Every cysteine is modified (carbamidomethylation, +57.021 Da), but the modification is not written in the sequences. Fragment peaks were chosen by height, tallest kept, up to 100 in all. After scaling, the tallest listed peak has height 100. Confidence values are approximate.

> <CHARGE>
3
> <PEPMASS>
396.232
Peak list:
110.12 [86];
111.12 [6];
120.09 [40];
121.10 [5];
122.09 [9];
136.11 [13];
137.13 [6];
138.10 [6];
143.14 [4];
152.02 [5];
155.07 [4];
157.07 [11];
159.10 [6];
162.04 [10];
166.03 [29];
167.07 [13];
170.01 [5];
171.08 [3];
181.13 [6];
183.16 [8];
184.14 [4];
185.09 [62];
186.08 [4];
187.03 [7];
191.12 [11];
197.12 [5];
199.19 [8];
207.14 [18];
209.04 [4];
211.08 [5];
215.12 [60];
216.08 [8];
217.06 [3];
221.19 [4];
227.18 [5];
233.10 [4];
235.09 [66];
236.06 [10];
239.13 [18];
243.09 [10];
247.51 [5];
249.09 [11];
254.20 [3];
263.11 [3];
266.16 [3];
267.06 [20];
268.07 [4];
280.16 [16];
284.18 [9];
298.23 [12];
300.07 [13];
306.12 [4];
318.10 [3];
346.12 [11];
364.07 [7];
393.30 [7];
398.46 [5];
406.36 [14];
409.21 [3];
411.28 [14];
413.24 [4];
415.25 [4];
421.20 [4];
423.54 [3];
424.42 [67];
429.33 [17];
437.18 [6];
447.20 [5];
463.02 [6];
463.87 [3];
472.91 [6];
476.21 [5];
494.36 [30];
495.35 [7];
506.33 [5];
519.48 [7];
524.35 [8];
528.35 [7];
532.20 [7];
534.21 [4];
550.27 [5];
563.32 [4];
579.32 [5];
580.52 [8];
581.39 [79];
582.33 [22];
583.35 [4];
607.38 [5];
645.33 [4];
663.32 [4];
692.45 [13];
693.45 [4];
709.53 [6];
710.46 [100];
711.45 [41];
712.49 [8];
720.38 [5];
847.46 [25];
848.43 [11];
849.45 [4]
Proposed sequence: LEPHEGLLLR[Label:13C(6)15N(4)] - firm, 99%
Modifications: a heavy SILAC label on R10
Cleavages seen: 8 of 9
Protein's organism: Homo sapiens
Measured neutral mass: 1185.674 Da
Residues whose order the peaks leave open: L1-E2
Identified fragments: imm. H 110.12 | y1 185.09 | a2 215.12 | b4²⁺ 239.13 | b2 243.09 | y2-H2O 280.16 | y2 298.23 | y3-H2O 393.30 | y3 411.28 | y7²⁺ 424.42 | y4-H2O 506.33 | y4 524.35 | y5 581.39 | y5 iso1 582.33 | b6 663.32 | y6-H2O 692.45 | y6 710.46 | y6 iso1 711.45 | y7 847.46 | y7 iso1 848.43

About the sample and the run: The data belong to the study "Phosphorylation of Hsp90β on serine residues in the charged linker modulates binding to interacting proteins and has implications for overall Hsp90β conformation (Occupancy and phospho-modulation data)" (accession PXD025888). Material from Homo sapiens was analysed. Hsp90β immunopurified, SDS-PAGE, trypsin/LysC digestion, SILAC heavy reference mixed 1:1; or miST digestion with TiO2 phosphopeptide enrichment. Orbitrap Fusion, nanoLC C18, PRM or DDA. MS/MS acquired on Orbitrap Fusion. Fragment m/z values are accurate only to about 0.5.